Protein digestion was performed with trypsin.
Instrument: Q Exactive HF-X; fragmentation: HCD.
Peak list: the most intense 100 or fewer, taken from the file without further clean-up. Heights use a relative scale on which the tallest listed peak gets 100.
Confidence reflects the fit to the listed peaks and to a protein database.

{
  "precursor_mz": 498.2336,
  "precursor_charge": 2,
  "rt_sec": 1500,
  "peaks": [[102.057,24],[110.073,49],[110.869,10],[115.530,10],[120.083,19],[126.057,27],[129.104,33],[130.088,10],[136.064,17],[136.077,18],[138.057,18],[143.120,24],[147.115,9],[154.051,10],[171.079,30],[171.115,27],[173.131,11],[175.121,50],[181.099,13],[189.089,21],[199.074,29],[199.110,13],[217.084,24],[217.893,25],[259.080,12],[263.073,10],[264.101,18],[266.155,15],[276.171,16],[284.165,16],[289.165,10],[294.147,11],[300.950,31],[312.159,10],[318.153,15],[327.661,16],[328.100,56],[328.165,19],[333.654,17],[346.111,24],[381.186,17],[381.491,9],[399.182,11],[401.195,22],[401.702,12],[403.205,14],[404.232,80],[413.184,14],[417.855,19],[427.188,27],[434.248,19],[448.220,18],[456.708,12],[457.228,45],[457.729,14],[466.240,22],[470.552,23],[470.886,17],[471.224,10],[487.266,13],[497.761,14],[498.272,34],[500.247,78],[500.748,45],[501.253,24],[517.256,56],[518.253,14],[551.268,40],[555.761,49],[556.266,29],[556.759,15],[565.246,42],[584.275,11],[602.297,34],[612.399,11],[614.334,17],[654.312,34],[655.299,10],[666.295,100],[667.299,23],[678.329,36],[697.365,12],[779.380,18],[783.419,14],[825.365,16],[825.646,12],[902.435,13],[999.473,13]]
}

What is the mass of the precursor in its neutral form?
Take the m/z, subtract 1.00728, multiply what remains by 2, and you get 994.453 Da.

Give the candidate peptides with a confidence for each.
1. ESIDM(ox)GATR | confident, 99%

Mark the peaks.
666.295 y6; 404.232 y4; 175.121 y1; 551.268 y5; 602.297 y6-64; 199.074 b2-18; 427.188 b4-18; 217.084 b2; 102.057 a1; 667.299 y6+i; 189.089 a2; 779.380 y7; 333.654 y6^2; 381.186 y7-18^2; 276.171 y2; 487.266 y5-64; 312.159 b3-18
Probable second peptide in the scan: VAM(ox)IQM(ox)DR, 2+, precursor 498.24. Ions: 171.115 b2; 318.153 b3; 565.246 y4; 678.329 y5; 825.365 y6